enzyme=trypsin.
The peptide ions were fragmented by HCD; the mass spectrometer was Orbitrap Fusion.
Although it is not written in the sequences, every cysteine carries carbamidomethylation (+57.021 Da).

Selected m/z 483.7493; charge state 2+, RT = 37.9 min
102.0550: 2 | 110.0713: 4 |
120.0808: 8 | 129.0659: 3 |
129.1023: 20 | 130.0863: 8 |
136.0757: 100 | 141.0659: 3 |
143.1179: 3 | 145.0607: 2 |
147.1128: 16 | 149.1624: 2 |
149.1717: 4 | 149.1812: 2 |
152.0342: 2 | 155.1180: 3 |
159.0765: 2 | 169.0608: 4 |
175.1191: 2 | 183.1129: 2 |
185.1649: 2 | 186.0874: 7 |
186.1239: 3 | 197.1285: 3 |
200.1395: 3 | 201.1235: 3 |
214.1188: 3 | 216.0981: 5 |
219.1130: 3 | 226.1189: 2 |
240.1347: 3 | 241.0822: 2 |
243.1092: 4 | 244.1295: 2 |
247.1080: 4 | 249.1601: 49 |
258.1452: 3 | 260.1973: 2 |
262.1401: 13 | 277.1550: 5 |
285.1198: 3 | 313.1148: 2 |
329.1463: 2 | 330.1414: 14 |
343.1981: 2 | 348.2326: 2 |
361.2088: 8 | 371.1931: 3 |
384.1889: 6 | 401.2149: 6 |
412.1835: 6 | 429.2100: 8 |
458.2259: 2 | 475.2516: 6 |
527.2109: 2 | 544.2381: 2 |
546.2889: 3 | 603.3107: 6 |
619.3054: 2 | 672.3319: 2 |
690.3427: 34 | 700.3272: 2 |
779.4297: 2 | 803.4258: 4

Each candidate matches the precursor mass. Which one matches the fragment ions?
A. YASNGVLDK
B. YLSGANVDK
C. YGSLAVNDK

B, peptide YLSGANVDK. Matched b and y fragment ions: 3 for A, 9 for B and 5 for C.

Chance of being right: 99%
Ions assigned: 129.0659 = int GA, 129.1023 = y1-H2O, 130.0863 = y1-NH3, 136.0757 = Imm-Y, 145.0607 = int SG, 147.1128 = y1, 183.1129 = int LS-H2O, 186.0874 = int AN, 186.1239 = int NV-CO, 201.1235 = int LS, 214.1188 = int NV, 216.0981 = int SGA, 240.1347 = int LSG-H2O, 243.1092 = int GAN, 244.1295 = y2-H2O, 249.1601 = a2, 258.1452 = int LSG, 262.1401 = y2, 277.1550 = b2, 329.1463 = int NVD, 330.1414 = int SGAN, 343.1981 = y3-H2O, 361.2088 = y3, 458.2259 = y4-NH3, 475.2516 = y4, 546.2889 = y5, 603.3107 = y6, 672.3319 = y7-H2O, 690.3427 = y7, 803.4258 = y8